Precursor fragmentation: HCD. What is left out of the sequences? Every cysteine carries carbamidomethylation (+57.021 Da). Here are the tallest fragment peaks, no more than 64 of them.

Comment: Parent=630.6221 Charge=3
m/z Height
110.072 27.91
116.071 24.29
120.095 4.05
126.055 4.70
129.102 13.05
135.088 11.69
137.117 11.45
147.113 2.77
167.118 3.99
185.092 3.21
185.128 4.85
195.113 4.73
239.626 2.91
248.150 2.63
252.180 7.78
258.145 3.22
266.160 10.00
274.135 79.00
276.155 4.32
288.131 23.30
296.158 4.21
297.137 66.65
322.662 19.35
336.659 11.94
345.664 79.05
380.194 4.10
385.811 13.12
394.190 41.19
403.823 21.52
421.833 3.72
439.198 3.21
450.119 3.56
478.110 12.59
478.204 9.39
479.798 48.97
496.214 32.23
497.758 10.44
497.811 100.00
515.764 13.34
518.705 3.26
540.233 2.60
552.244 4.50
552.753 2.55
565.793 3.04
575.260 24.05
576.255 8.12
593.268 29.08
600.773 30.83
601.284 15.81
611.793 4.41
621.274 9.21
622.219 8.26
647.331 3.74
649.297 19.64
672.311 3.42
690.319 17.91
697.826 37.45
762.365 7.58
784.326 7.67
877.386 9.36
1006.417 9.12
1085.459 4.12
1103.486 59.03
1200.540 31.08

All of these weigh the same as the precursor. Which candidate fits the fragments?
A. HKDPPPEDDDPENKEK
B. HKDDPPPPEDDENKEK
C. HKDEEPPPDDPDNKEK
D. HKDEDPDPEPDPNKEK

Candidate B.

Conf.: confident
Ion assignments: 110.072 (immonium H), 129.102 (y1-18), 147.113 (y1), 167.118 (int PP-28), 195.113 (int PP), 248.150 (b2-18), 258.145 (y2-18), 266.160 (b2), 276.155 (y2), 288.131 (b5-18(2+)), 297.137 (b5(2+)), 336.659 (b6-18(2+)), 345.664 (b6(2+)), 394.190 (b7(2+)), 439.198 (y7(2+)), 478.204 (b4-18), 496.214 (b4), 552.244 (y9(2+)), 575.260 (b5-18), 593.268 (b5), 600.773 (y10(2+)), 647.331 (y5), 649.297 (y11(2+)), 672.311 (b6-18), 690.319 (b6), 697.826 (y12(2+)), 762.365 (y6), 877.386 (y7), 1085.459 (y9-18), 1103.486 (y9), 1200.540 (y10)